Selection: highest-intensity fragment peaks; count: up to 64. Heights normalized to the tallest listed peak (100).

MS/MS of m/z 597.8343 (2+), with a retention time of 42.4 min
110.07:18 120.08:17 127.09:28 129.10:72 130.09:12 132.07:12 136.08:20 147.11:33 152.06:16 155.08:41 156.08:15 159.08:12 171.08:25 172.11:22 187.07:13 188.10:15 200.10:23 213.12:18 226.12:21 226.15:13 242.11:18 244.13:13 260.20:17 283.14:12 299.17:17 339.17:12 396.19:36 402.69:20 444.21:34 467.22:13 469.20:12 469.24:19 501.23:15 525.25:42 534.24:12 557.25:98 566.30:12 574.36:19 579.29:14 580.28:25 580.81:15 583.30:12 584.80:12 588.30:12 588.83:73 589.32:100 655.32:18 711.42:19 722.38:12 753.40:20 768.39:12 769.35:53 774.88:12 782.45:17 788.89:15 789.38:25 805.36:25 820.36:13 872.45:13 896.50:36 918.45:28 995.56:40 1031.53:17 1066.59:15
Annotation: y1 (147.11), y2 (260.20), y5 (574.36), y6 (711.42), y7 (782.45), y8 (896.50), y9 (995.56), y10 (1066.59), b2 (200.10), b3 (299.17), y1-18 (129.10), y1-17 (130.09), b4-17 (396.19), b5-17 (467.22), b8-17 (805.36), b8-18^2+ (402.69), b9-17 (918.45), b10-17 (1031.53), a2 (172.11), precursor-18^2+ (588.83), precursor-17^2+ (589.32), Imm-H (110.07)
Best match: QAVNAHSNILK
Conf.: very high, 99%
Close rivals: none
Modifications: none
Formula: C51H87N17O16
Theoretical neutral mass: 1193.6517 Da
Matched intensity: 44%
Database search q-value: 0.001
Source protein: MICOS complex subunit MIC60 (IMMT, Q16891)
Order not shown by the fragments: S7-I9

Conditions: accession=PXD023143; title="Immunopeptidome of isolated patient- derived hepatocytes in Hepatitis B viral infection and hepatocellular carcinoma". Sampled organism(s): Homo sapiens. Sample conditions: extract: HLA-I bound peptides (immunoprecipitation). Prep note: protease digestion skipped. Fragmentation was carried out by HCD, with Orbitrap Fusion Lumos as the instrument.